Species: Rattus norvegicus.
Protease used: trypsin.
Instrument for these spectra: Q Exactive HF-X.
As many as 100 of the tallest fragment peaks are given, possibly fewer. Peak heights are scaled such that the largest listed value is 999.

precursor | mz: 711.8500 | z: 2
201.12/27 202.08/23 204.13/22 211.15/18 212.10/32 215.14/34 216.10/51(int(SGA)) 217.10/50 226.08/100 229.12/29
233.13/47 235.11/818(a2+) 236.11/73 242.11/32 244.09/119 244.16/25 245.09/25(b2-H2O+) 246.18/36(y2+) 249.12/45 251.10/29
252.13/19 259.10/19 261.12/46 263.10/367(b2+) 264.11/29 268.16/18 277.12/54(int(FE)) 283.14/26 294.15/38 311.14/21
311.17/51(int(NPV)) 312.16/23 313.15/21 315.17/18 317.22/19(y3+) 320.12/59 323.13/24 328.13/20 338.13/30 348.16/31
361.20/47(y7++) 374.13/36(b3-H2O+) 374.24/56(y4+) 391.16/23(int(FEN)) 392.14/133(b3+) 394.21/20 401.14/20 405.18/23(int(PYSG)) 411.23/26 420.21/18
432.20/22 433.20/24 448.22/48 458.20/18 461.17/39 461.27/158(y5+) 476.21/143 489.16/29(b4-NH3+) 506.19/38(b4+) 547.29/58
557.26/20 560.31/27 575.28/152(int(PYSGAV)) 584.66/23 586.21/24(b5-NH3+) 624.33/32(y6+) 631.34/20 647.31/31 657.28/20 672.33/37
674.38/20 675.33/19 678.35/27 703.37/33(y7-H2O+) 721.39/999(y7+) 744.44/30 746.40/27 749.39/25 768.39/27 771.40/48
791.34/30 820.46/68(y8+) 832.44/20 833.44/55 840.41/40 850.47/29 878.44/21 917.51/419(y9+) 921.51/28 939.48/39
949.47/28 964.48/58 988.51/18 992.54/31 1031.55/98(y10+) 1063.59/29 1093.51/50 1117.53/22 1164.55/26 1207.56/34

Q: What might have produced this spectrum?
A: DFENPVPYSGAVK (prob. 99%)